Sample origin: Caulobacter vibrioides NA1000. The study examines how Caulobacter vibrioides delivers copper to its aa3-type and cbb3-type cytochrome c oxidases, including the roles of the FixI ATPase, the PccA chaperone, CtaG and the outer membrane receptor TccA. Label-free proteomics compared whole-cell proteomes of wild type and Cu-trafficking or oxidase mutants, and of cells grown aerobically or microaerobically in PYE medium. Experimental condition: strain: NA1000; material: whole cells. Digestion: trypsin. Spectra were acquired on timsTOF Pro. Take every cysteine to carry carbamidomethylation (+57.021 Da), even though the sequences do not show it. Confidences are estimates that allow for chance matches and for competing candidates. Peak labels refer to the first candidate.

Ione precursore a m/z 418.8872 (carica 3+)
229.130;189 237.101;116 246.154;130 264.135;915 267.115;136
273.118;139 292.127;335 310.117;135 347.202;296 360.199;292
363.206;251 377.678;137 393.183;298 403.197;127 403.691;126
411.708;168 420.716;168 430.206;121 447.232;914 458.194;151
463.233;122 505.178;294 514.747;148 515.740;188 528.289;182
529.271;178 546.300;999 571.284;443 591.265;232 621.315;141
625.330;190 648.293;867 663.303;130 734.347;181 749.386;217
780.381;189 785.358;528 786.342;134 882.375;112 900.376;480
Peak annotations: 347.202 y3+ +ATR | 591.265 y5+ +ED | 648.293 y6+ +G | 785.358 y7+ +H | 393.183 y7++ | 900.376 y8+ +D | 514.747 y9++ +K | 571.284 y10++ +L | 882.375 y8-H2O+ | 310.117 int. DHG
Possible identities:
1. LLKDHGEDATR, 0.99
PTMs: none | Chemical formula: C52H87N17O19 | Theoretical neutral mass: 1253.6364 Da | Cleavages seen: 7 of 10 | Protein's organism: Caulobacter vibrioides | Neutral mass: 1253.640 Da